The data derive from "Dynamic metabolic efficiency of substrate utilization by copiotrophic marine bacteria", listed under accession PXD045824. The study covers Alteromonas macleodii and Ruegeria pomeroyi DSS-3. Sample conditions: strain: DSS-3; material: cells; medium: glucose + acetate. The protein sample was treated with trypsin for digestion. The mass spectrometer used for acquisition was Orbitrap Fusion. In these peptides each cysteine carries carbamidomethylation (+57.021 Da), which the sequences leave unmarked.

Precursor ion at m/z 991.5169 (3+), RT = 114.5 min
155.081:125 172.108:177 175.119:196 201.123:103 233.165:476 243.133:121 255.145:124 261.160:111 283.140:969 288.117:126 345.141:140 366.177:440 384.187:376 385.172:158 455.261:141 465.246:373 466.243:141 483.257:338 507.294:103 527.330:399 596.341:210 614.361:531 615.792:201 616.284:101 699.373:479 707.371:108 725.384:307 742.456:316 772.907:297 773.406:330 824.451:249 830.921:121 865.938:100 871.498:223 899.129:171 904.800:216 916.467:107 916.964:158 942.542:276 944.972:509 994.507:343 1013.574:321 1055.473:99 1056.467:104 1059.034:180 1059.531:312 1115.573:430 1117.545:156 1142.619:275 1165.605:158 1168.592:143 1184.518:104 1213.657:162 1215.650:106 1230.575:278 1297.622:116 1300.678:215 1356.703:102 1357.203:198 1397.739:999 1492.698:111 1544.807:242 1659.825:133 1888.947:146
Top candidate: FLPGQTVLEVGTADFPSAEAAEKSPLAAR
Estimated confidence: firm
Chemical formula: C133H210N34O43; Calculated mass: 2971.5291 Da; Precursor mass error: -0.1 ppm; Cleavages seen: 20 of 28; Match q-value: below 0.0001; Source protein: NifU domain protein (SPO0382, Q5LXH0); Protein positions: 16-44; Organism: Ruegeria pomeroyi; Measured neutral mass: 2971.529 Da; Residues the ladder does not order: F1-L2, P3-V7, P25-A28
Explained peaks:
- 175.119: y1
- 527.330: y5
- 614.361: y6
- 742.456: y7
- 871.498: y8
- 942.542: y9
- 1013.574: y10
- 507.294: y10^2+
- 1142.619: y11
- 1213.657: y12
- 1300.678: y13
- 1397.739: y14
- 699.373: y14^2+
- 1544.807: y15
- 772.907: y15^2+
- 1659.825: y16
- 865.938: y17^2+
- 916.467: y18^2+
- 1888.947: y19
- 944.972: y19^2+
- 994.507: y20^2+
- 1059.034: y21^2+
- 1115.573: y22^2+
- 1356.703: y27^2+
- 904.800: y27^3+
- 261.160: b2
- 233.165: a2
- 155.081: int(PG)
- 201.123: int(TV)
- 243.133: int(LE)
- 283.140: int(PGQ)
- 288.117: int(TAD)
- 345.141: int(GTAD)
- 384.187: int(PGQT)
- 385.172: int(PSAE)
- 483.257: int(PGQTV)
- 596.341: int(PGQTVL)
- 773.406: y15^2+ isotope
- 916.964: y18^2+ isotope
- 1059.531: y21^2+ isotope
- 1357.203: y27^2+ isotope